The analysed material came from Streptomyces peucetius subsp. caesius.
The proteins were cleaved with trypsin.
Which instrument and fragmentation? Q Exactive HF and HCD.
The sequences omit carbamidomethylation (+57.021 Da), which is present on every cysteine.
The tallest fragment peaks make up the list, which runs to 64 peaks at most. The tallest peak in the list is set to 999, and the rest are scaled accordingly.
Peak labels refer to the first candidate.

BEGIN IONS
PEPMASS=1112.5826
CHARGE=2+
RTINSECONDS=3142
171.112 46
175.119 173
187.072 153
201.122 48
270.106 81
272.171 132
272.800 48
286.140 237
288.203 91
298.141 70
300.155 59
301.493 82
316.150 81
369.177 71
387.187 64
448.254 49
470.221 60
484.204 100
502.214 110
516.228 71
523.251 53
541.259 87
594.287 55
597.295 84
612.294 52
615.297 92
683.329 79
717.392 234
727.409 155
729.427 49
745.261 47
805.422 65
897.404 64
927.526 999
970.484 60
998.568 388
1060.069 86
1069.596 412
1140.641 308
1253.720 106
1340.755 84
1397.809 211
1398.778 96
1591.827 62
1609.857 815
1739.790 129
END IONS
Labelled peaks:
y1: 175.119
y4: 448.254
y7: 717.392
y9: 927.526
y10: 998.568
y11: 1069.596
y12: 1140.641
y13: 1253.720
y14: 1340.755
y17: 1609.857
y17++: 805.422
b2: 187.072
b3: 286.140
b4: 387.187
b5: 502.214
b6: 615.297
y17-H2O: 1591.827
b4-H2O: 369.177
b5-H2O: 484.204
b6-H2O: 597.295
int(AV): 171.112
int(VT): 201.122
int(PDG): 270.106
int(VTD-H2O): 298.141
int(VTD): 316.150
int(PDGSL): 470.221
int(PDGSLA): 541.259
Shortlist:
#1 DAVTDLPDGSLAAAPLPTAATTR [99%]
Monoisotopic mass: 2223.1383 Da | Error: +5.6 ppm | Order not fixed by the main ion series: D1-A2, P7-G9, P15-L16, P17-A19, A20-T22